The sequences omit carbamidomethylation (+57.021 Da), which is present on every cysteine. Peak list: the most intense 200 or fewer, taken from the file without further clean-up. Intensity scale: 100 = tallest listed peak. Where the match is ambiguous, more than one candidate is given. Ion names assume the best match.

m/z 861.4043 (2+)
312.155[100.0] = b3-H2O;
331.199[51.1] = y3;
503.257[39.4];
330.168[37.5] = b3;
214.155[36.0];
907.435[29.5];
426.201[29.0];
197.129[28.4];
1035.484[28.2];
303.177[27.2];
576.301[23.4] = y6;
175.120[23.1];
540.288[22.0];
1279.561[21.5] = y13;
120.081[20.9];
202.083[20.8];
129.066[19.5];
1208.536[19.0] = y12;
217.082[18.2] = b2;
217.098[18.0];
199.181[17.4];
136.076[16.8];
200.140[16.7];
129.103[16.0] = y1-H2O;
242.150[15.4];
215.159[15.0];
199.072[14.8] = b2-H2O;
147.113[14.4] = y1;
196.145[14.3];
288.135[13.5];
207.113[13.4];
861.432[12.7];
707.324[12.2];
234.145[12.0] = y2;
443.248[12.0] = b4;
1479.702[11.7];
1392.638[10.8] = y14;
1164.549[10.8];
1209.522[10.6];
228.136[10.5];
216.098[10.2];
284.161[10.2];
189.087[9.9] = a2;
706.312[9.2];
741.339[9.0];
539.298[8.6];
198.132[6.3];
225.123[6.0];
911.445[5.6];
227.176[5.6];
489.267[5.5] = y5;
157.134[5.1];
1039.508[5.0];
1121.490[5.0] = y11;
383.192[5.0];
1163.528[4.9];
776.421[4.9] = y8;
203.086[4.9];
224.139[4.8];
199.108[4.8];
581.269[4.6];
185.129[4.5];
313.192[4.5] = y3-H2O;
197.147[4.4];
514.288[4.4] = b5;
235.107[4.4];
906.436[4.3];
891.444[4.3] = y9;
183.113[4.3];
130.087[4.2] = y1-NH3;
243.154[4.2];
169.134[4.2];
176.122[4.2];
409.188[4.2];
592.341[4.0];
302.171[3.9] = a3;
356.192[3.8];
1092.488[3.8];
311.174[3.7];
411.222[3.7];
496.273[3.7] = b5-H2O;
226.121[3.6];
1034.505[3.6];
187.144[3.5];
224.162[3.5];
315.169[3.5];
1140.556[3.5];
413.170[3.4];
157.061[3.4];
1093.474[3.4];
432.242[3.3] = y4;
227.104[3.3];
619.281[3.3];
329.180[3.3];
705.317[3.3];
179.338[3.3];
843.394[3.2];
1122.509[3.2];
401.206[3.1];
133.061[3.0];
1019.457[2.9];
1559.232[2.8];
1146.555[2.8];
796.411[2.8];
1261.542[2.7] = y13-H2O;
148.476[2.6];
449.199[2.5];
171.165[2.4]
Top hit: DTILASDDDTVSGTPSK [secure, 99%]
Elemental formula: C70H116N18O32
Calculated mass: 1720.8003 Da
Precursor error: -3.6 ppm
Bonds covered: 13 of 16
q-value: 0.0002
Observed mass: 1720.794 Da

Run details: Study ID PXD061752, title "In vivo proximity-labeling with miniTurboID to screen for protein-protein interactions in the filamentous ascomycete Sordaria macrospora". The biological material was derived from Sordaria macrospora. Sample details: material: mycelium, biotin affinity-enriched proteins; medium: Biomalt maize medium. The digesting enzyme was trypsin. These spectra were measured on Q Exactive HF. The peak lists were processed by MaxQuant, which moves fragments of known charge to their 1+ m/z.